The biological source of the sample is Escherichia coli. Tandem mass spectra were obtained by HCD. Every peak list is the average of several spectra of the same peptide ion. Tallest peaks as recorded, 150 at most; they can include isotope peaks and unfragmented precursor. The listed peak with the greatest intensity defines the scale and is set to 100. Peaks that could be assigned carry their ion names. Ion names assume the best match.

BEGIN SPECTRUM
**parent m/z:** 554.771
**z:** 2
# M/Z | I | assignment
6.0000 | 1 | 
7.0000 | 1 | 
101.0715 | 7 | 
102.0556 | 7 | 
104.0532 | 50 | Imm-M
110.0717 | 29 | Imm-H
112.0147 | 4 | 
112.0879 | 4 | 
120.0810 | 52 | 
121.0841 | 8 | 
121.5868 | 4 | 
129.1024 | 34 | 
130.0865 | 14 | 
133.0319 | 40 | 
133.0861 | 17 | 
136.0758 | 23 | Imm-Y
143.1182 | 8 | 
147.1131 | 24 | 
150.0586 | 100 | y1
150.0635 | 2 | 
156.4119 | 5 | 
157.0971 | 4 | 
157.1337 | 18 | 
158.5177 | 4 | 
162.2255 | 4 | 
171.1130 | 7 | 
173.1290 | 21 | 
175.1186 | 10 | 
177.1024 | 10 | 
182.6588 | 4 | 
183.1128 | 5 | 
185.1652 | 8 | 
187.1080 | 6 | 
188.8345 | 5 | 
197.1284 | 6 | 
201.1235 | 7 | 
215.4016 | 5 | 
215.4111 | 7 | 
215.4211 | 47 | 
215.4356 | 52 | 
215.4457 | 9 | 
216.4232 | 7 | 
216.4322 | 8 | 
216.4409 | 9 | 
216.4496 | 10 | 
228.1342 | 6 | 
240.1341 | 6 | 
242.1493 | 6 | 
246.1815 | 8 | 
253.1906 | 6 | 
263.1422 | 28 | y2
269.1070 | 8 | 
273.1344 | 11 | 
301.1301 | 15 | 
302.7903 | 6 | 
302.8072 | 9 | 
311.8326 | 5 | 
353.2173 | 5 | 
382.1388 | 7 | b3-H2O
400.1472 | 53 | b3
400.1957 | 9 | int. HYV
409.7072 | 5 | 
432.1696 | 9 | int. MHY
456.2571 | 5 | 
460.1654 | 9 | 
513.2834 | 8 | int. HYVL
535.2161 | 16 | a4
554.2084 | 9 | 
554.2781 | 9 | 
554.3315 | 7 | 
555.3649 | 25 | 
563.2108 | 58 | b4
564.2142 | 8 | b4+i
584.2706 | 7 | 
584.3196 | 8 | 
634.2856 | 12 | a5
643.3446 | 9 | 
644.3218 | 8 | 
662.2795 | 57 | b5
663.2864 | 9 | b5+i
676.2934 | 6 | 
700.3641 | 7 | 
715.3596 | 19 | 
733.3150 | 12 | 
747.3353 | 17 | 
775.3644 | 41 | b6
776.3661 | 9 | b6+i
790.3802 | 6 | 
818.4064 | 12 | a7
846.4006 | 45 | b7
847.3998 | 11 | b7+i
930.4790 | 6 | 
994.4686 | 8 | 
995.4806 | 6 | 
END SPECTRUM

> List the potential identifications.
MMHYVLAIM
Confidence: near certain, 99%

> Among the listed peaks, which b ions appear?
b3, b4, b5, b6 and b7.

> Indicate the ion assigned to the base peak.
m/z 150.0586, ion y1, the last residue (M), charge 1+.

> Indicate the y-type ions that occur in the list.
y1 and y2.

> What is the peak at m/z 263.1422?
That peak, m/z 263.1422, is y2: the last 2 residues (IM), charge 1+.